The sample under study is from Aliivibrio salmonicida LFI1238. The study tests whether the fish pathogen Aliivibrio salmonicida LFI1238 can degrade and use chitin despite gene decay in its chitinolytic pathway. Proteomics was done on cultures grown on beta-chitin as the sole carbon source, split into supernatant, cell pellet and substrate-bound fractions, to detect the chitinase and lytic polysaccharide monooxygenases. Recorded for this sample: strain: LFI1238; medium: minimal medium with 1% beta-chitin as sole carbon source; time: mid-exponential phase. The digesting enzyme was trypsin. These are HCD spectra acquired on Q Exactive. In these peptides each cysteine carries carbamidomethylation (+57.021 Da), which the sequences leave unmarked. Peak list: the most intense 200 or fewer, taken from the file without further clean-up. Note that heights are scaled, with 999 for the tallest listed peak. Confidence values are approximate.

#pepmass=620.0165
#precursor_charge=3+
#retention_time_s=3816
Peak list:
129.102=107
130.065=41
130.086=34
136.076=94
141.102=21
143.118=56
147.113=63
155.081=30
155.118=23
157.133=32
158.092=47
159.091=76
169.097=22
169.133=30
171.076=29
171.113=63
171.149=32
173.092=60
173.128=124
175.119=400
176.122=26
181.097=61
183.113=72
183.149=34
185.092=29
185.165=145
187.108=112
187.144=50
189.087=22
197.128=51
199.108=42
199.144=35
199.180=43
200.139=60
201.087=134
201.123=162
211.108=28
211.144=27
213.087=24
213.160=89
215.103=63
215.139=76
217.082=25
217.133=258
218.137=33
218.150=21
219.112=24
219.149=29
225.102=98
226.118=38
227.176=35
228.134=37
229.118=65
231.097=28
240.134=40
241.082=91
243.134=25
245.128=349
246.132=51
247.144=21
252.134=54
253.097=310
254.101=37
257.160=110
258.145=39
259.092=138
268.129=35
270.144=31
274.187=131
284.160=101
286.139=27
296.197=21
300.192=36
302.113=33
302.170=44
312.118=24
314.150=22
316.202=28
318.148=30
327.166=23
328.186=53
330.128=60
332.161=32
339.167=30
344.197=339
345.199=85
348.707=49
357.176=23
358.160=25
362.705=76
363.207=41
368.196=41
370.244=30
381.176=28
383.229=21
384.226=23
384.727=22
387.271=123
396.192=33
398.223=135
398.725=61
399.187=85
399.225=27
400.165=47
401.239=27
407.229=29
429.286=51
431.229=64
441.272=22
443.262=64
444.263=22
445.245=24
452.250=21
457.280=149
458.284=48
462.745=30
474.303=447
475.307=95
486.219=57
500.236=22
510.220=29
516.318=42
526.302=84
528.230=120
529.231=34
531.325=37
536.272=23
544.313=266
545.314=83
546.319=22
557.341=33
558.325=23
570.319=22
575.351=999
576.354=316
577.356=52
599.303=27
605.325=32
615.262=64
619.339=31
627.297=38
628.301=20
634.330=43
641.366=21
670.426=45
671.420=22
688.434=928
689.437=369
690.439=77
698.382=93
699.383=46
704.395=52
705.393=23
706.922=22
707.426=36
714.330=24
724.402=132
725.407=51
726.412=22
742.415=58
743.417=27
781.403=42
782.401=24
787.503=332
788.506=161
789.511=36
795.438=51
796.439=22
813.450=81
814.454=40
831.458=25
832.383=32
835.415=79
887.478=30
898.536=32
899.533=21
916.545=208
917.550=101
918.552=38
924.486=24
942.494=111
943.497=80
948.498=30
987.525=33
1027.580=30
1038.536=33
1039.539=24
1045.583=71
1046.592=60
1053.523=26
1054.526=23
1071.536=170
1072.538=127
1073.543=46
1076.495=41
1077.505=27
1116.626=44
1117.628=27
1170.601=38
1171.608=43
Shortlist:
1. PFVLSPTAEEVITSLVR (confidence 0.99)
Elemental formula: C85H140N20O26; Calculated monoisotopic mass: 1857.0248 Da; Mass error: +1.6 ppm; Intensity explained: 73%; Bond coverage: 15 of 16; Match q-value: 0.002; From protein: Proline--tRNA ligase (proS, B6EHZ8); Residues: 103-119; Stretches of unproven order: P1-F2
Peak labels:
m/z 155.081: internal-TA-H2O
m/z 158.092: y1-NH3
m/z 171.076: internal-TS-H2O
m/z 171.113: internal-PT-CO
m/z 173.092: internal-TA
m/z 173.128: internal-LS-CO
m/z 175.119: y1
m/z 176.122: y1 isotope
m/z 181.097: internal-PT-H2O
m/z 183.113: internal-LS-H2O
m/z 185.092: internal-SP
m/z 185.165: internal-VL-CO
m/z 187.144: internal-IT-CO
m/z 189.087: internal-TS
m/z 197.128: internal-IT-H2O
m/z 199.108: internal-PT
m/z 201.087: internal-AE
m/z 201.123: internal-LS
m/z 211.108: internal-EV-H2O
m/z 213.160: internal-VL
m/z 215.139: internal-IT
m/z 217.133: a2
m/z 218.137: a2 isotope
m/z 219.149: internal-FV-CO
m/z 229.118: internal-EV
m/z 231.097: internal-EE-CO
m/z 241.082: internal-EE-H2O
m/z 245.128: b2
m/z 246.132: b2 isotope
m/z 247.144: internal-FV
m/z 252.134: internal-PTA-H2O
m/z 257.160: y2-NH3
m/z 259.092: internal-EE
m/z 268.129: internal-SPT-H2O
m/z 270.144: internal-PTA
m/z 274.187: y2
m/z 284.160: internal-ITS-H2O
m/z 286.139: internal-SPT
m/z 300.192: internal-VLS
m/z 302.170: internal-ITS
m/z 312.118: internal-AEE-H2O
m/z 316.202: a3
m/z 330.128: internal-AEE
m/z 344.197: b3
m/z 345.199: b3 isotope
m/z 357.176: internal-SPTA
m/z 358.160: internal-EEV
m/z 370.244: y3-NH3
m/z 387.271: y3
m/z 399.187: internal-PTAE
m/z 399.225: internal-LSPT
m/z 401.239: internal-VITS
m/z 429.286: a4
m/z 457.280: b4
m/z 458.284: b4 isotope
m/z 474.303: y4
m/z 475.307: y4 isotope
m/z 516.318: a5
m/z 526.302: b5-H2O
m/z 528.230: internal-PTAEE
m/z 529.231: internal-PTAEE isotope
m/z 544.313: b5
m/z 545.314: b5 isotope
m/z 546.319: b5 2nd isotope
m/z 557.341: y5-H2O
m/z 558.325: y5-NH3
m/z 575.351: y5
m/z 576.354: y5 isotope
m/z 577.356: y5 2nd isotope
m/z 627.297: internal-PTAEEV
m/z 628.301: internal-PTAEEV isotope
m/z 641.366: b6
m/z 670.426: y6-H2O
m/z 688.434: y6
m/z 689.437: y6 isotope
m/z 690.439: y6 2nd isotope
m/z 724.402: b7-H2O
m/z 725.407: b7-H2O isotope
m/z 726.412: b7-H2O 2nd isotope
m/z 742.415: b7
m/z 743.417: b7 isotope
m/z 787.503: y7
m/z 788.506: y7 isotope
m/z 789.511: y7 2nd isotope
m/z 795.438: b8-H2O
m/z 796.439: b8-H2O isotope
m/z 813.450: b8
m/z 814.454: b8 isotope
m/z 898.536: y8-H2O
m/z 899.533: y8-H2O isotope
m/z 916.545: y8
m/z 917.550: y8 isotope
m/z 918.552: y8 2nd isotope
m/z 924.486: b9-H2O
m/z 942.494: b9
m/z 943.497: b9 isotope
m/z 1027.580: y9-H2O
m/z 1045.583: y9
m/z 1046.592: y9 isotope
m/z 1053.523: b10-H2O
m/z 1054.526: b10-H2O isotope
m/z 1071.536: b10
m/z 1072.538: b10 isotope
m/z 1073.543: b10 2nd isotope
m/z 1116.626: y10
m/z 1117.628: y10 isotope
m/z 1170.601: b11
m/z 1171.608: b11 isotope